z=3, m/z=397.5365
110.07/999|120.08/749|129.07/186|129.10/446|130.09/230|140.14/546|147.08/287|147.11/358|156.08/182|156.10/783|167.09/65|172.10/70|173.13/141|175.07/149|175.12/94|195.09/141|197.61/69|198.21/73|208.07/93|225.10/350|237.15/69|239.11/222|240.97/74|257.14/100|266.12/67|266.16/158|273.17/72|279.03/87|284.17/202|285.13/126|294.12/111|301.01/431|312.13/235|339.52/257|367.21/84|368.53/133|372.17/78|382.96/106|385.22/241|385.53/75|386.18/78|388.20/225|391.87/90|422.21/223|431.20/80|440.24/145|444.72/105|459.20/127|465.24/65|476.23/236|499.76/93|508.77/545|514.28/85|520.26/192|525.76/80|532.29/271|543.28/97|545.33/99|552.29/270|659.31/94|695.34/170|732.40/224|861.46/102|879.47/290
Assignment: SSHFK[Lactyl]FTHK
Probability correct: 90%
Close rivals: n/a
Calculated mass: 1189.5880 Da
Matched intensity: 62%
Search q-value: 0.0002
Order not shown by the fragments: none
Peak labels:
imm. H: 110.07
imm. F: 120.08
y7++: 508.77
y1-H2O: 129.10
y1: 147.11
internal SH: 225.10
y6: 879.47
a2: 147.08
y4: 532.29
y8++: 552.29
y7+++: 339.52
y3: 385.22
b3: 312.13
y1-NH3: 130.09
y5: 732.40
internal TH: 239.11
y2: 284.17
y2-H2O: 266.16
b2: 175.07
y6++: 440.24
y8+++: 368.53
b4: 459.20
internal HF: 285.13
b3-H2O: 294.12
y6-H2O: 861.46
internal HF-CO: 257.14
y8-H2O++: 543.28
b5: 659.31
y7-H2O++: 499.76
y4-H2O: 514.28
y3-H2O: 367.21
a4: 431.20
internal SHF: 372.17
internal FTH: 386.18

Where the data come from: The sample was obtained from Frankliniella sp. BIOUG14947-G11. Sample details: material: whole insect; extract: anti-lactyllysine immunoaffinity enrichment. The proteins underwent trypsin digestion. Fragmentation by HCD; spectra measured on Q Exactive HF.